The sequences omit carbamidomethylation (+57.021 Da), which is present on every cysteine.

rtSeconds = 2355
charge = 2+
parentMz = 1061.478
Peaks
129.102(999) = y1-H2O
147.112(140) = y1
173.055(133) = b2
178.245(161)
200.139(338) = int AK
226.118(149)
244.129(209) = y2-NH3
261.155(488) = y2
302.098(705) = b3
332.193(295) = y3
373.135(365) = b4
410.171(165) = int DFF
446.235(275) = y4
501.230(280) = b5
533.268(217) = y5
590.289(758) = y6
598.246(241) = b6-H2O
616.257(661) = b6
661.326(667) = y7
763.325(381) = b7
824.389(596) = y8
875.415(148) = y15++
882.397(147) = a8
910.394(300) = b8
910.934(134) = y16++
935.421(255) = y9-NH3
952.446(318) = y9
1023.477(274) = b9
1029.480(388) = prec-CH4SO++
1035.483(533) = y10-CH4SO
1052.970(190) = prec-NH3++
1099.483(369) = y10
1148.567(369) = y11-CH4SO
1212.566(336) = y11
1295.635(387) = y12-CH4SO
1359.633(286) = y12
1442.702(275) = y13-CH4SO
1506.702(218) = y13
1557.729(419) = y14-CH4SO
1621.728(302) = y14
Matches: {"DGEAKDFFLM[Oxidation]QYAGSNANK": "firm, 99%"}
Share of listed intensity explained: 98%
Backbone bonds with an ion: 17 of 18
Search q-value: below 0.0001

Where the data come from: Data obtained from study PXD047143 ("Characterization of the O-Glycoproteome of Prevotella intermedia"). Sample origin: Prevotella intermedia ATCC 25611 = DSM 20706. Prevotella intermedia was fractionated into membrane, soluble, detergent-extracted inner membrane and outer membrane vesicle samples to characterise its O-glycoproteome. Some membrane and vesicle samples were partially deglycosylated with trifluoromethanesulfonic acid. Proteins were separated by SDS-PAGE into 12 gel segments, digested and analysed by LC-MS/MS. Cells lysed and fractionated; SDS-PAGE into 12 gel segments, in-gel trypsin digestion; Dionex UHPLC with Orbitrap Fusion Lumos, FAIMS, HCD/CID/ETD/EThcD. Sample conditions: strain: ATCC 25611. Proteolysis: trypsin. Source instrument: Orbitrap Fusion Lumos.